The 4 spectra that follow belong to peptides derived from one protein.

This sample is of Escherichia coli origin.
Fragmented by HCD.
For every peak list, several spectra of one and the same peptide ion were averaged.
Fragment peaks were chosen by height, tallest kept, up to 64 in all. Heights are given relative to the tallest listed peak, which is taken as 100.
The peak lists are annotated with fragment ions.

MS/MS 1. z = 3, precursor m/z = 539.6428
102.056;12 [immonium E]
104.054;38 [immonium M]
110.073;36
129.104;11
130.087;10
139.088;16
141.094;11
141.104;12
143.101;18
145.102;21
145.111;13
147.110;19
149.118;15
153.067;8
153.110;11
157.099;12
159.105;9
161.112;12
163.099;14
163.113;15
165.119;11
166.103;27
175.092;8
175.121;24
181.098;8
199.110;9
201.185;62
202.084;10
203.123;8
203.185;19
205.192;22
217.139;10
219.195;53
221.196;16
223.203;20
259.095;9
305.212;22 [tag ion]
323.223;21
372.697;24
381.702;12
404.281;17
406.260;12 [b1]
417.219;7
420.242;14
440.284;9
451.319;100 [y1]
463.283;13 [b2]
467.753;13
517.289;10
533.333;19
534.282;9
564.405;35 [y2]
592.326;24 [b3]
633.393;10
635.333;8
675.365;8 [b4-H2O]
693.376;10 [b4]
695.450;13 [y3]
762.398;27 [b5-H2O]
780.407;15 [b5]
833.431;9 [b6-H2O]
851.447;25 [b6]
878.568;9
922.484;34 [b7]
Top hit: [iTRAQ8plex]-TGETSAAMLK[iTRAQ8plex]
Conf.: almost certain

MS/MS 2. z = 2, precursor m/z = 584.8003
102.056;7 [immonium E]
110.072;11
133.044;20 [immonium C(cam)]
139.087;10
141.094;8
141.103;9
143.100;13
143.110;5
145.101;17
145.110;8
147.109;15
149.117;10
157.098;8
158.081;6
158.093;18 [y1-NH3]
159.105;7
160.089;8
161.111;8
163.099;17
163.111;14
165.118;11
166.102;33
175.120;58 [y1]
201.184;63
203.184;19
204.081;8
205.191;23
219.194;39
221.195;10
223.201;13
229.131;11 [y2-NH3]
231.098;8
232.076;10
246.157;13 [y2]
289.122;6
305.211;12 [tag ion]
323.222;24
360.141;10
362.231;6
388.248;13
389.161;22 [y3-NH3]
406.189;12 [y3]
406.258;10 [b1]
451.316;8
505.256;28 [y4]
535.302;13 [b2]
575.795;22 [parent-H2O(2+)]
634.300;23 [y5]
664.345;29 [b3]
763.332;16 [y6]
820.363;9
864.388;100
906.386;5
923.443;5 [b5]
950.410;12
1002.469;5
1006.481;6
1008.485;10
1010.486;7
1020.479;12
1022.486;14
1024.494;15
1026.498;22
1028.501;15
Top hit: [iTRAQ8plex]-TEEVC[Carbamidomethyl]AR
Conf.: almost certain

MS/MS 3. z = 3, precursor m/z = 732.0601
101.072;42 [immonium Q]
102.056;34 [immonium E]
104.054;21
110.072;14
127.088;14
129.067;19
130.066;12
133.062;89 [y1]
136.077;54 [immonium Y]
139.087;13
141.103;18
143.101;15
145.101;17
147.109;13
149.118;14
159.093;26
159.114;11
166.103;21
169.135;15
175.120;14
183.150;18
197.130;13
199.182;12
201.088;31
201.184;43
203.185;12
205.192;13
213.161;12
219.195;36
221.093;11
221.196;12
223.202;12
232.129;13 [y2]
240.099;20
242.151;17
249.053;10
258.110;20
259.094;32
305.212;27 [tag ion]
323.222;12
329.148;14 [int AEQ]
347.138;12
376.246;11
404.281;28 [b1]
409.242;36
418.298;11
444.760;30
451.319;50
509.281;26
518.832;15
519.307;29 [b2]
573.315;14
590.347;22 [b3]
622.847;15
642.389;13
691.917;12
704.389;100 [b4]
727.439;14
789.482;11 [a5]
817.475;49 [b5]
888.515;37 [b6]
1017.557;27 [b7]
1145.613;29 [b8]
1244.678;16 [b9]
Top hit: [iTRAQ8plex]-VDANIAEQVIIQYGGSVN
Conf.: almost certain

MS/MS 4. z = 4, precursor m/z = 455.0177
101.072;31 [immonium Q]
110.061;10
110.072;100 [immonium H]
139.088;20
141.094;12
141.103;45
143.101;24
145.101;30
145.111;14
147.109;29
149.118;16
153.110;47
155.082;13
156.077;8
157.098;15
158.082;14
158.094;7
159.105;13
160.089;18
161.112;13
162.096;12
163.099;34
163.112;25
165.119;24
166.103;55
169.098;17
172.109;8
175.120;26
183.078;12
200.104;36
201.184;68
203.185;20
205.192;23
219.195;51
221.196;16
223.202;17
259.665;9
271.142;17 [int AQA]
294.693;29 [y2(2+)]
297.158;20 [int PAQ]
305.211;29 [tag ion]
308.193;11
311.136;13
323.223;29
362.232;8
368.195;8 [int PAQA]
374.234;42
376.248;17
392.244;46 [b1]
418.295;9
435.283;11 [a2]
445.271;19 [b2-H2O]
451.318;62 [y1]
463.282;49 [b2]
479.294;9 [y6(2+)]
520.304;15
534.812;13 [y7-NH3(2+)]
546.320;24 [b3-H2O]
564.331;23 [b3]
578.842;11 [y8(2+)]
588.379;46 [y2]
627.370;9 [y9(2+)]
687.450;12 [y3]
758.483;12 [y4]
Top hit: [iTRAQ8plex]-SATPAQAQAVHK[iTRAQ8plex]
Conf.: almost certain

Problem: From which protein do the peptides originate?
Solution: Triosephosphate isomerase (tpiA, P0A858).

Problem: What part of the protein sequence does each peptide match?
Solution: TGETSAAMLK (75-84), TEEVCAR (139-145), SATPAQAQAVHK (177-188), VDANIAEQVIIQYGGSVN (197-214).

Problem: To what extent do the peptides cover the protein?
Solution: Residues covered: 47; residues in the protein: 255; coverage: 18%.